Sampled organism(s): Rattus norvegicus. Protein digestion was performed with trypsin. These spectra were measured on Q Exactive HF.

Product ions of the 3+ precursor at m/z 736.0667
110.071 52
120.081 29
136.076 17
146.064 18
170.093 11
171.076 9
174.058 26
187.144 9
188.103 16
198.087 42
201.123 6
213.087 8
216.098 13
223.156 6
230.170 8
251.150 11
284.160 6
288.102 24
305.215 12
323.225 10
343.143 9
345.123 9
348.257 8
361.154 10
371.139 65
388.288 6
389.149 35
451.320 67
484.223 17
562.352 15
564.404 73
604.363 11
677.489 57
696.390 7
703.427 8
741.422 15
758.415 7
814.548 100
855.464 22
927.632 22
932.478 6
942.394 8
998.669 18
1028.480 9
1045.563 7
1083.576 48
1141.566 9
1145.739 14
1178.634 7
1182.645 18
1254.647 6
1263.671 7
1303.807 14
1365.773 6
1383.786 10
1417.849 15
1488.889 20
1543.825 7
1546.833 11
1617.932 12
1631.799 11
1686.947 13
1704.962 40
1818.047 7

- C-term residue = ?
  Residue: lysine (K).

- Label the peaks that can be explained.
  451.320 (y(1) +K[TMTpro]), 564.404 (y(2) +L), 677.489 (y(3) +L), 814.548 (y(4) +H), 927.632 (y(5) +I), 998.669 (y(6) +A), 1145.739 (y(7) +F), 1303.807 (y(9) +GT), 1417.849 (y(10) +N), 1488.889 (y(11) +A), 1617.932 (y(12) +E), 1704.962 (y(13) +S), 1818.047 (y(14) +L), 174.058 (b(1) +[Acetyl]-M), 288.102 (b(2) +N), 389.149 (b(3) +T), 1686.947 (y(13)-18), 371.139 (b(3)-18), 484.223 (b(4)-18), 942.394 (b(9)-18), 146.064 (a(1)), 361.154 (a(3)), 188.103 (NT-28 internal), 198.087 (NT-18 internal), 201.123 (LS internal), 216.098 (NT internal), 223.156 (IH-28 internal), 251.150 (IH internal), 110.071 (imm H), 120.081 (imm F), 305.215 (whole tag)

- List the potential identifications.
  [Acetyl]-MNTLSEANGTFAIHLLK[TMTpro]
Assignment confidence: confident, 99%
Could also be: none

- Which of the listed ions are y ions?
  y1, y2, y3, y4, y5, y6, y7, y9, y10, y11, y12, y13 and y14.

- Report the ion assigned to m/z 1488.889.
  m/z 1488.889 is due to y(11), that is, the last 11 residues (ANGTFAIHLLK), charge 1+.